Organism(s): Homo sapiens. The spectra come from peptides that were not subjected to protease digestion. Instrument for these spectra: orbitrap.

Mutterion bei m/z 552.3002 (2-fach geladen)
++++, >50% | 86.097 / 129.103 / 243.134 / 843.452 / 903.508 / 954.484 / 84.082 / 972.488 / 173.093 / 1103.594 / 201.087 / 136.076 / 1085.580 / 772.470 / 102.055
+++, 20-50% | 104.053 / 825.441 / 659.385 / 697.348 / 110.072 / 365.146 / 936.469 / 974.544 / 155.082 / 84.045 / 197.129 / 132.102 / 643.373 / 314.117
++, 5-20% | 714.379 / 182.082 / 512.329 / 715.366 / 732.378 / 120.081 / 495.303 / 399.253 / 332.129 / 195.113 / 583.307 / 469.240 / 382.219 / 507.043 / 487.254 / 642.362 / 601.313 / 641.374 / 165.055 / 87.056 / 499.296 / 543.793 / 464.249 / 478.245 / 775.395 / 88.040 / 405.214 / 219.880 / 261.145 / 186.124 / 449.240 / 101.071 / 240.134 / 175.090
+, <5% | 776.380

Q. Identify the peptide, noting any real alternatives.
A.
* EAMLRNKEL, 99%

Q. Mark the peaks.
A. 132.10 y1; 261.15 y2; 659.39 y5; 772.47 y6; 903.51 y7; 974.54 y8; 201.09 b2; 332.13 b3; 601.31 b5; 843.45 b7; 972.49 b8; 243.13 y2-H2O; 641.37 y5-H2O; 642.36 y5-NH3; 314.12 b3-H2O; 583.31 b5-H2O; 697.35 b6-H2O; 825.44 b7-H2O; 954.48 b8-H2O; 102.06 a1; 173.09 a2; 1103.59 prec; 512.33 int(LRNK); 84.05 imm. E-H2O; 84.08 imm. K-NH3; 86.10 imm. L/I; 87.06 imm. N; 104.05 imm. M